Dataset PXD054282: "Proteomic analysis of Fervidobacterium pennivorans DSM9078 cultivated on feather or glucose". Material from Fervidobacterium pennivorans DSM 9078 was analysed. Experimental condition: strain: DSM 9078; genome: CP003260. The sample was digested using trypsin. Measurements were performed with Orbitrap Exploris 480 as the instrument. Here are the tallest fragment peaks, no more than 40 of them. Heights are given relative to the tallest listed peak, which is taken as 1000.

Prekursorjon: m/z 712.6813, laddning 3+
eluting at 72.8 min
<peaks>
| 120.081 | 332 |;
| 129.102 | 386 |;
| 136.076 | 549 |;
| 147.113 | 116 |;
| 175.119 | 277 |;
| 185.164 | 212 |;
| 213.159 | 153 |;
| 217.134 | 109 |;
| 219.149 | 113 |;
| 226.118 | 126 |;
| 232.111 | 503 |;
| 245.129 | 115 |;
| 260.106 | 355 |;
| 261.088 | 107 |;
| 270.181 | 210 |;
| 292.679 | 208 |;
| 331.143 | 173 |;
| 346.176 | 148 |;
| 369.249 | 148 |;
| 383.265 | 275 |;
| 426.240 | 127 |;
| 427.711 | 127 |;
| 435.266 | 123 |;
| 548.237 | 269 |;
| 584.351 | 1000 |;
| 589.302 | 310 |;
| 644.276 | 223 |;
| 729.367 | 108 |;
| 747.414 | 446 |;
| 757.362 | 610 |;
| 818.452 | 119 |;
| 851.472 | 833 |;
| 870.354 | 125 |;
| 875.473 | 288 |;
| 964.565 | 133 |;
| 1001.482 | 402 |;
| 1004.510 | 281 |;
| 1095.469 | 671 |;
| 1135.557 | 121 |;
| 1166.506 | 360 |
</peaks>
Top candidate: NATHGYLPFMEQYPQAIR, probability 99%
Mods: none | Theoretical neutral mass: 2135.0258 Da | Bonds covered: 9 of 17 | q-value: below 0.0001 | Stretches of unproven order: N1-Y6, P14-I17
Fragment matches: 175.119 [y1], 584.351 [y5], 292.679 [y5++], 747.414 [y6], 875.473 [y7], 1004.510 [y8], 1135.557 [y9], 644.276 [b6], 757.362 [b7], 427.711 [b8++], 1001.482 [b9], 729.367 [a7], 217.134 [int(PF-CO)], 226.118 [int(PQ)], 245.129 [int(PF)], 261.088 [int(ME)], 120.081 [imm F], 136.076 [imm Y]